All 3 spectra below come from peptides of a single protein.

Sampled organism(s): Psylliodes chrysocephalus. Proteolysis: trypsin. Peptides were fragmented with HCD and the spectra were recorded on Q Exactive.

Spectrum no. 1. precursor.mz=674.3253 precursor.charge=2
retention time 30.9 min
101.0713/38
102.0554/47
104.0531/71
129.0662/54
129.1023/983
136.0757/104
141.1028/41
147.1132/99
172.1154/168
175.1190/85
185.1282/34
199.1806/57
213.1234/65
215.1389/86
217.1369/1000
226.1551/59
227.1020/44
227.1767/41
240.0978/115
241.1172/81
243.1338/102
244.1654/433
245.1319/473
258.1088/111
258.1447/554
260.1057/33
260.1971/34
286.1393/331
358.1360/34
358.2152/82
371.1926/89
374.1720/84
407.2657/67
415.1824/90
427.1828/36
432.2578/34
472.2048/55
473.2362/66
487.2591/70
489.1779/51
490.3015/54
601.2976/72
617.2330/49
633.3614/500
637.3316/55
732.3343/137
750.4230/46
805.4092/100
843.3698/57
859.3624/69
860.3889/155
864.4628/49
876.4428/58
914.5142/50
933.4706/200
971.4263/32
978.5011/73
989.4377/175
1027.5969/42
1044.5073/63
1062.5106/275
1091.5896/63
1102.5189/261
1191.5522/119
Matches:
  (+57.02)-VEEGAGDPEFIK	85%
  anything else	15%
Peaks accounted for:
ion	m/z
y1	147.11
y2	260.20
y3	407.27
y5	633.36
y7	805.41
y8	876.44
y9	933.47
y10	1062.51
y11	1191.55
b2	286.14
b3	415.18
b4	472.20
y10-H2O	1044.51
a1	129.10
a2	258.14
internal EGA-H2O	240.10
internal EGA	258.11
internal PEF	374.17
immonium E	102.06
Probably mixed in: MILEQMQNDPK/2 at m/z 673.83, with y2 244.17, b2 245.13, b3 358.22, y4 473.24, b4 487.26, y5 601.30, y6 732.33, y7 860.39, y8 989.44, y9 1102.52

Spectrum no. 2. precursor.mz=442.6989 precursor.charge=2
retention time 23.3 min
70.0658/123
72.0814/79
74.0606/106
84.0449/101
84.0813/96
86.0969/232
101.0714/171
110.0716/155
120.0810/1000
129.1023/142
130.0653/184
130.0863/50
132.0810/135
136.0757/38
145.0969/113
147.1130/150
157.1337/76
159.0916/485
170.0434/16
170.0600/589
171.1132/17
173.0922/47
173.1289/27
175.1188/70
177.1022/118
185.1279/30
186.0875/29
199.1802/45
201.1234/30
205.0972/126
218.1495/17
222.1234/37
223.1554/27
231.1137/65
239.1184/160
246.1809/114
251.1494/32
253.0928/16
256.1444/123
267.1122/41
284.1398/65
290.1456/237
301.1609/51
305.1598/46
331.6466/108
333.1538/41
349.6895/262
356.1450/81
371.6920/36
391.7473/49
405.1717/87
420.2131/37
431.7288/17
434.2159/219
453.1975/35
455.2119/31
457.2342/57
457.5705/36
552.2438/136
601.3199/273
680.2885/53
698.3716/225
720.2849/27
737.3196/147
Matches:
  FGQFDS(+27.99)R	90%
Peaks accounted for:
ion	m/z
y1	175.12
y2	290.15
y3	405.17
y4	552.24
y6	737.32
b2	205.10
b3	333.15
y5-H2O^2+	331.65
a2	177.10
a3	305.16
immonium Q-NH3	84.04
immonium Q	101.07
immonium F	120.08

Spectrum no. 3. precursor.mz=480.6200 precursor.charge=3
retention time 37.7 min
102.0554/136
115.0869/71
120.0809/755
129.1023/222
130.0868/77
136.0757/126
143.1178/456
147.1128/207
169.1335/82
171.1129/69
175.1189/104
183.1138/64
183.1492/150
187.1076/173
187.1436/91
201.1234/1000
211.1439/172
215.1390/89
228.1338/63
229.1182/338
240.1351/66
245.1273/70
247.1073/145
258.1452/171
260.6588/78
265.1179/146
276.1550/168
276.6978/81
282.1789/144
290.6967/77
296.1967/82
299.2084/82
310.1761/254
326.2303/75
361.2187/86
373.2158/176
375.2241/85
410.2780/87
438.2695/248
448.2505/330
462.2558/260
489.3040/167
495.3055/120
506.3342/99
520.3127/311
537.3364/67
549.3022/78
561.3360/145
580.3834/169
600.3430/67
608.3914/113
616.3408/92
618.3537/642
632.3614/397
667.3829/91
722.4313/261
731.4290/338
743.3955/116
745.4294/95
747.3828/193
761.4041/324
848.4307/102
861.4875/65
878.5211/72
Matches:
  (+57.02)-IKPLAVEGLSVEK	85%
  anything else	15%
Peaks accounted for:
ion	m/z
y1	147.11
y2	276.16
y3	375.22
y4	462.26
y6	632.36
y7	761.40
b1	171.11
b2	299.21
b5	580.38
b5^2+	290.70
y1-H2O	129.10
y1-NH3	130.09
y2-H2O	258.15
y7-H2O	743.40
b2-NH3	282.18
a1	143.12
internal KPLA	410.28
immonium E	102.06

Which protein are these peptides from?
Troponin T (PSYICH_LOCUS3557, A0A9P0CMD6).

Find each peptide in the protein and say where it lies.
VEEGAGDPEFIK (30-41), IKPLAVEGLSVEK (185-197), FGQFDSR (305-311).

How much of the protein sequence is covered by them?
The covered part amounts to 32 of 383 residues (8%).